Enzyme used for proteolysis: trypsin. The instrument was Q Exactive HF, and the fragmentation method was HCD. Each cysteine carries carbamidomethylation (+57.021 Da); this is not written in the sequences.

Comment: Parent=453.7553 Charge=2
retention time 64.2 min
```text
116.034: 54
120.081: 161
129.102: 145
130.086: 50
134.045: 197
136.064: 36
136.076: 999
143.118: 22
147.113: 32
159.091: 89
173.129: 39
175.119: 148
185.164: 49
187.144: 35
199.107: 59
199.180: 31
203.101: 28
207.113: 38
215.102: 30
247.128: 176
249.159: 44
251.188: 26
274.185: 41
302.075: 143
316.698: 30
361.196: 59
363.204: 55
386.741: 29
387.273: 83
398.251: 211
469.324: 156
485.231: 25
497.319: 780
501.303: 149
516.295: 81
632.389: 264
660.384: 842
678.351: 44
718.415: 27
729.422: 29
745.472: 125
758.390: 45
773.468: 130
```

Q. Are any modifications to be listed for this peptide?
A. None.

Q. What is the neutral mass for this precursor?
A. It is 905.496 Da, since (m/z − 1.00728) × 2 gives that value.

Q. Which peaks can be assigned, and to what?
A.
134.05: y1 +D
247.13: y2 +L
398.25: b3 +RLQ
497.32: b4 +V
249.16: b4++
660.38: b5 +Y
773.47: b6 +L
116.03: y1-H2O
469.32: a4
632.39: a5
745.47: a6
136.08: immonium Y

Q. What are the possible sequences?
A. {"RLQVYLD": "95%"}